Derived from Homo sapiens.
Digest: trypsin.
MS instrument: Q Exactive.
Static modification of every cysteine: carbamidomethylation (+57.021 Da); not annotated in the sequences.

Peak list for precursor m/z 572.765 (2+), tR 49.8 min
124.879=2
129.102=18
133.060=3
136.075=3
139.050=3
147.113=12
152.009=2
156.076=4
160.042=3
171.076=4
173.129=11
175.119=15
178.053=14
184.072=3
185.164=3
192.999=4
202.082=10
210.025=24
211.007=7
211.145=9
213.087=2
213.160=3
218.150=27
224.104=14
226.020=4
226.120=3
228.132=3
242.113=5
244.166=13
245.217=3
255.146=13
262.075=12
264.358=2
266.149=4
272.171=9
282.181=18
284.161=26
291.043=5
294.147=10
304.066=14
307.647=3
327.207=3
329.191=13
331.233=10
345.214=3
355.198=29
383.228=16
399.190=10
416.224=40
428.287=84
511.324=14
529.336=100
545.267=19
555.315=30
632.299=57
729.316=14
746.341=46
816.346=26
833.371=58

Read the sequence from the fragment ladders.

The precursor is at m/z 572.765, its charge is 2+, and its neutral mass is 1143.515 Da.

From a start of water plus a proton (19.018), the y ions read from the C-terminal end:
y1 175.119: +156.101 = R
y2 272.171: +97.052 = P
y3 329.191: +57.020 = G
y4 416.224: +87.033 = S
y5 545.267: +129.043 = E
y6 632.299: +87.032 = S
y7 746.341: +114.042 = N
y8 833.371: +87.030 = S
Going from the last y ion to the whole peptide (MH+): 311.15 = a stretch that the mass alone does not identify

So far the sequence reads <311.15>SNSESGPR, with masses in place of the unread parts.

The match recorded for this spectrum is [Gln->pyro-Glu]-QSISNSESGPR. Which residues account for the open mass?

[Gln->pyro-Glu]-QSI weighs 311.148, for the gap of 311.15.
Whole peptide: calculated 1143.516 Da, measured 1143.515.

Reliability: near certain, 99%
Peak assignments: a2 at 171.076, y1 at 175.119, int(SGP-H2O) at 224.104, int(SGP) at 242.113, y2-NH3 at 255.146, y2 at 272.171, a3 at 284.161, b3-H2O at 294.147, y6-H2O²⁺ at 307.647, y3 at 329.191, b4 at 399.190, y4 at 416.224, y5 at 545.267, y6 at 632.299, y7 at 746.341, y8 at 833.371